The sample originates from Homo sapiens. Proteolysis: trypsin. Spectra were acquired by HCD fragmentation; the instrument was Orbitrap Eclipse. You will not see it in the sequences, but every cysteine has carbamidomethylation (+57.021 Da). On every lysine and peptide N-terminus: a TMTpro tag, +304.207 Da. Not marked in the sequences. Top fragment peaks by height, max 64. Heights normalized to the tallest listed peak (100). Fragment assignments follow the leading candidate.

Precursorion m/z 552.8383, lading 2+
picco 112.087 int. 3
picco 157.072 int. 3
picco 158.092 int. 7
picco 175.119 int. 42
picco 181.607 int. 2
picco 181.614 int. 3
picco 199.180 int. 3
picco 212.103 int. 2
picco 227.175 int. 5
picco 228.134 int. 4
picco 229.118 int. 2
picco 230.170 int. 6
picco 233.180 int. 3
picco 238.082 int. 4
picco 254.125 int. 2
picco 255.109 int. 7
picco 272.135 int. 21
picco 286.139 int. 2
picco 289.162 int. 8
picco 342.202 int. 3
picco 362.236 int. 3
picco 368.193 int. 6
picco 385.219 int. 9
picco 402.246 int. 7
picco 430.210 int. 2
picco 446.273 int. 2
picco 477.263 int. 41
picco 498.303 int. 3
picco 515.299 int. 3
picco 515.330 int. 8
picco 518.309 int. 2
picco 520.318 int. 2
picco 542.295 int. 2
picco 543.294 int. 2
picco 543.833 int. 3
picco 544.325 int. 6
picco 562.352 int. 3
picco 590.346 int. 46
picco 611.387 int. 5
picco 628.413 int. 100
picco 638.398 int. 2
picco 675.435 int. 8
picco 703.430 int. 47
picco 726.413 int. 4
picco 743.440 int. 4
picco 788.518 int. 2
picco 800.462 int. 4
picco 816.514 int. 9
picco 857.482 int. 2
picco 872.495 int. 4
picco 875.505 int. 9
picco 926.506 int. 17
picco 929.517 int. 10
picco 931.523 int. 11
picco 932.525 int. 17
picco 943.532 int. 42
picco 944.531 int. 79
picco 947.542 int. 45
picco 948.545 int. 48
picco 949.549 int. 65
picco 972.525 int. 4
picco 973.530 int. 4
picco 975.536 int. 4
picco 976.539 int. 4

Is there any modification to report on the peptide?
No, nothing to report.

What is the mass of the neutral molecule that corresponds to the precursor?
From (m/z − 1.00728) × 2 we get 1103.662 Da.

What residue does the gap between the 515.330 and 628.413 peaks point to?
The difference is 113.083, which corresponds to leucine or isoleucine (L/I), residue mass 113.084.

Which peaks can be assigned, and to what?
175.119 [y1]; 289.162 [y2]; 402.246 [y3]; 515.330 [y4]; 628.413 [y5]; 743.440 [y6]; 362.236 [b1]; 477.263 [b2]; 590.346 [b3]; 703.430 [b4]; 816.514 [b5]; 158.092 [y1-17]; 272.135 [y2-17]; 385.219 [y3-17]; 498.303 [y4-17]; 611.387 [y5-17]; 726.413 [y6-17]; 562.352 [a3]; 675.435 [a4]; 788.518 [a5]; 543.833 [prec-18^2]; 544.325 [prec-17^2]; 199.180 [int(LL-28)]; 227.175 [int(LL)]; 228.134 [int(LN)]; 229.118 [int(DL)]; 342.202 [int(DLL)]; 112.087 [immonium R-17]

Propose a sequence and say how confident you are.
GDLLLNR, probability 99%